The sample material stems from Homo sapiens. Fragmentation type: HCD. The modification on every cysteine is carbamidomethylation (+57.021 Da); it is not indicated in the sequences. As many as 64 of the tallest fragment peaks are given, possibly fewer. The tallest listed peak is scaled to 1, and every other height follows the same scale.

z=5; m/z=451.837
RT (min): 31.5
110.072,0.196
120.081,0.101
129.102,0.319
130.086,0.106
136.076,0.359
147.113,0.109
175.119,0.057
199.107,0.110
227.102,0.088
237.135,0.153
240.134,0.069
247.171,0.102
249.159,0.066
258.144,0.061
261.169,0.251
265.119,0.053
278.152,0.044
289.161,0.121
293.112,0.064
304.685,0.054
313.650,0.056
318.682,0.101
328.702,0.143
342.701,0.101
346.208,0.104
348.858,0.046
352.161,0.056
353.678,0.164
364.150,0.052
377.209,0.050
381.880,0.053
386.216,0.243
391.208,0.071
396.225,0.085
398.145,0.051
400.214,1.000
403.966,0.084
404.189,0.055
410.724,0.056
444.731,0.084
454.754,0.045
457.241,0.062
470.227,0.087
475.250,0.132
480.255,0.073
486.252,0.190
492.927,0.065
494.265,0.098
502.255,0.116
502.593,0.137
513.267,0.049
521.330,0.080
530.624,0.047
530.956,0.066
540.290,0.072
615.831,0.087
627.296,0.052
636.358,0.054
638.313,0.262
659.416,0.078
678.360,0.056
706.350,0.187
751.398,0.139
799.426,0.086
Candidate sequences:
- RKVHYDPEKDVHIYEAQK (99%)
Matched intensity: 69%
Protein match: Protein N-lysine methyltransferase METTL21A (METTL21A, Q8WXB1)
Protein positions: 194-211
Species: Homo sapiens
Stretches of unproven order: R1-H4, P7-E8, K9-D10, A16-Q17
Ions assigned:
110.072,0.196 imm H
120.081,0.101 unassigned
129.102,0.319 y1-H2O+
130.086,0.106 y1-NH3+
136.076,0.359 imm Y
147.113,0.109 y1+
175.119,0.057 unassigned
199.107,0.110 int PE-CO
227.102,0.088 int PE
237.135,0.153 int VH
240.134,0.069 unassigned
247.171,0.102 unassigned
249.159,0.066 unassigned
258.144,0.061 y2-NH3+
261.169,0.251 b4++
265.119,0.053 int YE-CO
278.152,0.044 unassigned
289.161,0.121 unassigned
293.112,0.064 int YE
304.685,0.054 unassigned
313.650,0.056 unassigned
318.682,0.101 unassigned
328.702,0.143 unassigned
342.701,0.101 b5++
346.208,0.104 y3+
348.858,0.046 unassigned
352.161,0.056 int DVH
353.678,0.164 unassigned
364.150,0.052 int YEA
377.209,0.050 unassigned
381.880,0.053 unassigned
386.216,0.243 unassigned
391.208,0.071 b6-H2O++
396.225,0.085 unassigned
398.145,0.051 unassigned
400.214,1.000 b6++
403.966,0.084 unassigned
404.189,0.055 unassigned
410.724,0.056 unassigned
444.731,0.084 y7++
454.754,0.045 unassigned
457.241,0.062 y4-H2O+
470.227,0.087 int DPEK
475.250,0.132 y4+
480.255,0.073 int KDVH
486.252,0.190 y12+++
492.927,0.065 unassigned
494.265,0.098 y8++
502.255,0.116 b12+++
502.593,0.137 b12+++ isotope
513.267,0.049 b8++
521.330,0.080 b4+
530.624,0.047 unassigned
530.956,0.066 unassigned
540.290,0.072 unassigned
615.831,0.087 y10++
627.296,0.052 unassigned
636.358,0.054 unassigned
638.313,0.262 y5+
659.416,0.078 unassigned
678.360,0.056 unassigned
706.350,0.187 int PEKDVH
751.398,0.139 y6+
799.426,0.086 b6+